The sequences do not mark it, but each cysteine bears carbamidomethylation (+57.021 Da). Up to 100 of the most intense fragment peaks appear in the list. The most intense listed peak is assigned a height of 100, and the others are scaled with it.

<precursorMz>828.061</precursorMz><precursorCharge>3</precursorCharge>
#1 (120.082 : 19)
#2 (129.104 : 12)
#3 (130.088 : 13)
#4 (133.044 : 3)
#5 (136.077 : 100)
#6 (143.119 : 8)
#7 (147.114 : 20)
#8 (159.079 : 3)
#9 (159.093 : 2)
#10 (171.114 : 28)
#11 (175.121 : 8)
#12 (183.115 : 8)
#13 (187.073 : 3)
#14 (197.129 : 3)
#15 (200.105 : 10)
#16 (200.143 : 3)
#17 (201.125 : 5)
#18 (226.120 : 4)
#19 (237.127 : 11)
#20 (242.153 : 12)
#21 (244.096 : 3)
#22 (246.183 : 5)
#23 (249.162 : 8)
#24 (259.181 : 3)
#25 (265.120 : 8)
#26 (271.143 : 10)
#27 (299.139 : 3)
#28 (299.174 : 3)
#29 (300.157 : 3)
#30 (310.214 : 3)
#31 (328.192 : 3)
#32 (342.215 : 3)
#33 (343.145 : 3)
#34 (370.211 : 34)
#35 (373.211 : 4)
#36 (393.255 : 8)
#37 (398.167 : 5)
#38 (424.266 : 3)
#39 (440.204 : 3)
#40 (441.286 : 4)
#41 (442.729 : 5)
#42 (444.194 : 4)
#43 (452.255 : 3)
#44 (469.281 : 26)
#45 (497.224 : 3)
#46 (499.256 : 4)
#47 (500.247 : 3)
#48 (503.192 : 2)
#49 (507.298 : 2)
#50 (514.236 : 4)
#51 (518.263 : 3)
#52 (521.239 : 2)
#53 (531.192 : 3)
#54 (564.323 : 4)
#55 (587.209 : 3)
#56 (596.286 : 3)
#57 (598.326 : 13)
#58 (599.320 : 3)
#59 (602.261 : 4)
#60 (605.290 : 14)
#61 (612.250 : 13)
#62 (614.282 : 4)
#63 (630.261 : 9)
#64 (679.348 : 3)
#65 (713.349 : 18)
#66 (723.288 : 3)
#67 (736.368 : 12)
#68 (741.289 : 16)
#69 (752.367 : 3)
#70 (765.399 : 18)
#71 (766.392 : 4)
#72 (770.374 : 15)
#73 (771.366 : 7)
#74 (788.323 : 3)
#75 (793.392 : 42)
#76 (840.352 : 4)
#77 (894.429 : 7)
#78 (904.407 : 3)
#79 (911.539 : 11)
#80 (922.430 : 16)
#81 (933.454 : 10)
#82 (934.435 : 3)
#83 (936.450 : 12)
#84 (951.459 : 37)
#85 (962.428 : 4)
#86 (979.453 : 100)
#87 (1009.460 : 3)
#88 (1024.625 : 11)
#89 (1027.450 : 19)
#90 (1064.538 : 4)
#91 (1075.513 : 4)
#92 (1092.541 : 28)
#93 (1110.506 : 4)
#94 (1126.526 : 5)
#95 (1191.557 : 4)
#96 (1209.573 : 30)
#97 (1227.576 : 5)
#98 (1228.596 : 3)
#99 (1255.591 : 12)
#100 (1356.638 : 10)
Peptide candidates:
- VAAQVEDGPCVTYIGEGGS[Formyl]GNFVK (90%)
Monoisotopic mass: 2481.1482 Da | Bonds covered: 21 of 23 | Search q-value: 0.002 | Neutral mass: 2481.161 Da | Order not fixed by the main ion series: V1-A2, P9-C10
Peaks accounted for: 147.114: y1 +K, 246.183: y2 +V, 393.255: y3 +F, 197.129: y3^2, 507.298: y4 +N, 564.323: y5 +G, 679.348: y6 +S[Formyl], 736.368: y7 +G, 793.392: y8 +G, 922.430: y9 +E, 979.453: y10 +G, 1092.541: y11 +I, 1255.591: y12 +Y, 1356.638: y13 +T, 771.366: y22^3, 171.114: b2 +VA, 242.153: b3 +A, 370.211: b4 +Q, 469.281: b5 +V, 598.326: b6 +E, 713.349: b7 +D, 770.374: b8 +G, 1027.450: b10 +PC, 1126.526: b11 +V, 1227.576: b12 +T, 129.104: y1-18, 130.088: y1-17, 904.407: y9-18, 962.428: y10-17, 1075.513: y11-17, 934.435: y18-17^2, 452.255: b5-17, 752.367: b8-18, 1009.460: b10-18, 1209.573: b12-18, 143.119: a2, 342.215: a4, 441.286: a5, 159.079: int GE-28, 183.115: int VT-18, 187.073: int GE, 200.105: int AQ, 201.125: int VT, 237.127: int TY-28, 244.096: int GEG, 265.120: int TY, 271.143: int AAQ, 299.174: int AQV, 300.157: int IGE, 120.082: Imm-F, 133.044: Imm-C(cam), 136.077: Imm-Y

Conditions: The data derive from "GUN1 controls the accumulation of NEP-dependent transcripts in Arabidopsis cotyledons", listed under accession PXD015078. The sample analysed here came from Arabidopsis thaliana. The proteins had been digested by trypsin. MS instrument: Q Exactive.